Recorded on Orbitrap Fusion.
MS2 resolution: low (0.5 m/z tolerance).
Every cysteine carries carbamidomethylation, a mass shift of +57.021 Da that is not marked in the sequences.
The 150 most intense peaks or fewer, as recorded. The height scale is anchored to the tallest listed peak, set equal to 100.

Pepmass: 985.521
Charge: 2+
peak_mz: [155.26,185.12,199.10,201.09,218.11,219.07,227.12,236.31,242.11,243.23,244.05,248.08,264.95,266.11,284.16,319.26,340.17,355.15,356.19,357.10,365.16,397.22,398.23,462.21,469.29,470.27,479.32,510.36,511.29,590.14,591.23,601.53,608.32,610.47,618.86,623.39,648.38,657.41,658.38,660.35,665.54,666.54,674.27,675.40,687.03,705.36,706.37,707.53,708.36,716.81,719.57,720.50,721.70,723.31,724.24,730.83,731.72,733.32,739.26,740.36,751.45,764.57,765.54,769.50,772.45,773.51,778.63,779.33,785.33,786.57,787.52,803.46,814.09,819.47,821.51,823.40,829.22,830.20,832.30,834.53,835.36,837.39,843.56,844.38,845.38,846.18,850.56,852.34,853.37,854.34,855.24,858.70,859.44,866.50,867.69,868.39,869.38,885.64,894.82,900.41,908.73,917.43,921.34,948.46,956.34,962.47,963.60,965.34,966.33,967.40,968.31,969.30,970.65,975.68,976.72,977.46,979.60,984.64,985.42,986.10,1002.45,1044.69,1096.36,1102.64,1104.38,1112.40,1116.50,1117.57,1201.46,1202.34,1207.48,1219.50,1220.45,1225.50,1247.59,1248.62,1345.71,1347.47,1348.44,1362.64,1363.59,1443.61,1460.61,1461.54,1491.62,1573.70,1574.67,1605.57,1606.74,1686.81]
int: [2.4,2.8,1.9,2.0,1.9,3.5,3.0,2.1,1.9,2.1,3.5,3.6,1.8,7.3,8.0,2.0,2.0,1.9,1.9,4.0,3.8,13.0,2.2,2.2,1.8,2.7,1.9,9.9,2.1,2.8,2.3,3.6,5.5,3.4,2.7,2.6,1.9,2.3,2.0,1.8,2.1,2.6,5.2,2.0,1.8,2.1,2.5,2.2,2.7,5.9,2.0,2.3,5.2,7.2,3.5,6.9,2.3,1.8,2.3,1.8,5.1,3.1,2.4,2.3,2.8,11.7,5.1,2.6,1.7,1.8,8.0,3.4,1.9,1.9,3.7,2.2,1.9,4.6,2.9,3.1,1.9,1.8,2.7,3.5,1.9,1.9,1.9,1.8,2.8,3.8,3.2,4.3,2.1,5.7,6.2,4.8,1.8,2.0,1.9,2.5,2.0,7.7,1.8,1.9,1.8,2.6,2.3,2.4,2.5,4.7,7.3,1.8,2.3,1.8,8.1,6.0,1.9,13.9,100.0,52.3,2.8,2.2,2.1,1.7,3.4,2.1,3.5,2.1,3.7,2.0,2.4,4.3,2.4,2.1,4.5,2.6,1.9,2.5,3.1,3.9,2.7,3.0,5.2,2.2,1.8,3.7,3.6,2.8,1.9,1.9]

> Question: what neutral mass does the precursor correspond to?
Using (m/z − 1.00728) × 2, the mass is 1969.027 Da.

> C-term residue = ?
Lysine (K)

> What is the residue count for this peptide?
Peptide length = 16 residues.

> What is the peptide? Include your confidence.
K(+8)VENEDMNK(+8)DQILLEK(+8) (0.99)

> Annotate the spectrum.
b2-H2O = 218.11 | b2-NH3 = 219.07 | y2 = 284.16 | b3 = 365.16 | y3 = 397.22 | y3 isotope = 398.23 | b4-NH3 = 462.21 | b4 = 479.32 | y4 = 510.36 | y4 isotope = 511.29 | b5 = 608.32 | y5 = 623.39 | b11²⁺ = 674.27 | b6-H2O = 705.36 | b6-NH3 = 706.37 | b6 = 723.31 | b6 isotope = 724.24 | b12²⁺ = 730.83 | y6 = 751.45 | b13²⁺ = 787.52 | y13²⁺ = 803.46 | b7-NH3 = 837.39 | b7 = 854.34 | y7 = 866.50 | y14²⁺ = 868.39 | y15²⁺ = 917.43 | b8 = 968.31 | b8 isotope = 969.30 | p-H2O²⁺ = 976.72 | p-NH3²⁺ = 977.46 | y8 = 1002.45 | y9 = 1116.50 | y9 isotope = 1117.57 | b10 = 1219.50 | b10 isotope = 1220.45 | y10 = 1247.59 | y10 isotope = 1248.62 | y11-NH3 = 1345.71 | y11 = 1362.64 | y11 isotope = 1363.59 | b12-NH3 = 1443.61 | b12 = 1460.61 | b12 isotope = 1461.54 | y12 = 1491.62 | b13 = 1573.70 | b13 isotope = 1574.67 | b14 = 1686.81